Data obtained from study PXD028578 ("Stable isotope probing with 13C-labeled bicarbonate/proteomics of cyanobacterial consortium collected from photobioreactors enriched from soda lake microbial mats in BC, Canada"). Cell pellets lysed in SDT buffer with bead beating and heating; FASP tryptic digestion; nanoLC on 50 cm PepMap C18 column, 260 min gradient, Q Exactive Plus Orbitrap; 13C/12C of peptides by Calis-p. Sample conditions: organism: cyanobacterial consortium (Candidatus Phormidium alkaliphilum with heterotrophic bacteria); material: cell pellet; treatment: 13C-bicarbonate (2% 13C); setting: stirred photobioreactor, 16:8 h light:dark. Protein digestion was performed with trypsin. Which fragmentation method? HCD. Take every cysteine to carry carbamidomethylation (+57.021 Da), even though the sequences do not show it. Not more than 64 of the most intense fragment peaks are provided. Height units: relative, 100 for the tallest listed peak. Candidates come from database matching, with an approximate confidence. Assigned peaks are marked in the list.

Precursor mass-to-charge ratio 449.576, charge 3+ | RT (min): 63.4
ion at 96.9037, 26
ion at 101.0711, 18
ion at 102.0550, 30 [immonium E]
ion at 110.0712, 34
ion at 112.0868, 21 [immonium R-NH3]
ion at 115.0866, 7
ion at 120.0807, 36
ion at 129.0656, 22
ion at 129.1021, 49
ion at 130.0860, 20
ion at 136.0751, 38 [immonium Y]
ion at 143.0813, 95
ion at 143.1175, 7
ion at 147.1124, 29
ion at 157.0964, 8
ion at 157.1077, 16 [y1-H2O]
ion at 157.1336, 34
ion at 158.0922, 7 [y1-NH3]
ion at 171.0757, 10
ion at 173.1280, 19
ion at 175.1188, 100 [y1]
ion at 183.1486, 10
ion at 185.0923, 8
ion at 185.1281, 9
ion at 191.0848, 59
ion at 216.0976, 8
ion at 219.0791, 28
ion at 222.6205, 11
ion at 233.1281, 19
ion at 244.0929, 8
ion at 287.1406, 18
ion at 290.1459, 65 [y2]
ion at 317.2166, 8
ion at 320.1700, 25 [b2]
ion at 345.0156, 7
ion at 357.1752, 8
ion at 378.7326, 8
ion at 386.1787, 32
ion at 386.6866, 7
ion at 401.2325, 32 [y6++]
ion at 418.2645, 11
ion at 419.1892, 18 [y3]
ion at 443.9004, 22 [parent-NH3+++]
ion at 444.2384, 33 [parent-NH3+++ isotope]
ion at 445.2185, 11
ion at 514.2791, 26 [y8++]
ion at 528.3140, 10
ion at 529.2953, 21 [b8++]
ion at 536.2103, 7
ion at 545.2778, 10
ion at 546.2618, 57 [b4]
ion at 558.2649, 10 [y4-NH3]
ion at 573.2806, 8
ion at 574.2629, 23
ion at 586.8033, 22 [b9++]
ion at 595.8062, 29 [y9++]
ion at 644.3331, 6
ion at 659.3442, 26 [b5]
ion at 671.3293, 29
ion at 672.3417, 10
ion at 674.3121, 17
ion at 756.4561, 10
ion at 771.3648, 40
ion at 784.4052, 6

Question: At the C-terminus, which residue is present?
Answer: R (arginine).

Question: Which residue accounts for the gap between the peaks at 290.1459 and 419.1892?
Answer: They sit 129.0433 apart, and that matches glutamate (E) (residue mass 129.0426).

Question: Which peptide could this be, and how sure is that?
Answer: RYPELLREDR
Probability: 0.99
Could also be: none

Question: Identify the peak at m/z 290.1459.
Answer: m/z 290.1459 is due to y2, that is, the last 2 residues (DR), charge 1+.

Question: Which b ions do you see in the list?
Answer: b2, b4, b5, b8 and b9.

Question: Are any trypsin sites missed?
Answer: The peptide has 2, after R1 and R7.

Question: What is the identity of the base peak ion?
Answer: That peak, m/z 175.1188, is y1: the last residue (R), charge 1+.